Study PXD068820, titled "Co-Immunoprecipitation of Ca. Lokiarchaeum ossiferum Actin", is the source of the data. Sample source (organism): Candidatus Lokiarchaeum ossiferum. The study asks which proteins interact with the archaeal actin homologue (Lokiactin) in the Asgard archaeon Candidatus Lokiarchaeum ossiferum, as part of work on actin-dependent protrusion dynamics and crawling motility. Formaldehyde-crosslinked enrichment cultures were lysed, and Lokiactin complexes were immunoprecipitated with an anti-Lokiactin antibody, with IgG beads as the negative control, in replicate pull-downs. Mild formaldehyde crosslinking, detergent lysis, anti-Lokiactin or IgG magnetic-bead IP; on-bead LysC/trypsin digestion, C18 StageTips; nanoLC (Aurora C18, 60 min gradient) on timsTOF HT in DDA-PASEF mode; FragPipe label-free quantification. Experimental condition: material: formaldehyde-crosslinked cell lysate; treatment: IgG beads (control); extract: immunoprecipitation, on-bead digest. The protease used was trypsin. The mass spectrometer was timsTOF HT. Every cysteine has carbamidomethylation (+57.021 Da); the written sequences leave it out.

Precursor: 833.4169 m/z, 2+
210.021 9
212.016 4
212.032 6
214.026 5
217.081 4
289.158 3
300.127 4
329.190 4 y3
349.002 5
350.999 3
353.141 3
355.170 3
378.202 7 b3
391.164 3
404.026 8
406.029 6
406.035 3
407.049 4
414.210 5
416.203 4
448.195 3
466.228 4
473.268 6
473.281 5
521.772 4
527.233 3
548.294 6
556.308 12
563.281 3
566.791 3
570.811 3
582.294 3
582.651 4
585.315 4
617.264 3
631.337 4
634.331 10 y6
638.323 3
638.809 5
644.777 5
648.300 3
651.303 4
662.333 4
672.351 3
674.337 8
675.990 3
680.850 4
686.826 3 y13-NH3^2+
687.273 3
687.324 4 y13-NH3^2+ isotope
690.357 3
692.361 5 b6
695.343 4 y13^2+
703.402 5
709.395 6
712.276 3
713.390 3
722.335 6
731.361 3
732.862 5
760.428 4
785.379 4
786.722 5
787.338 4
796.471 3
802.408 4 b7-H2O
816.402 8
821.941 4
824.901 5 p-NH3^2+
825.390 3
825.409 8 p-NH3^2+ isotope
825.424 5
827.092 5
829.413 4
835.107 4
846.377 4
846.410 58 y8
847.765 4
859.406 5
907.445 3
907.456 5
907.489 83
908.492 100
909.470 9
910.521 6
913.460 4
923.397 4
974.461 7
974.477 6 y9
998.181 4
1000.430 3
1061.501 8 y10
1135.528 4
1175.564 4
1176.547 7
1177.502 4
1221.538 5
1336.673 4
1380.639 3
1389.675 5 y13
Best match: YITLNSQPDGTFPGR, 99%
Formula: C74H112N20O24 | Intensity explained: 19% | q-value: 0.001 | Organism: Candidatus Lokiarchaeum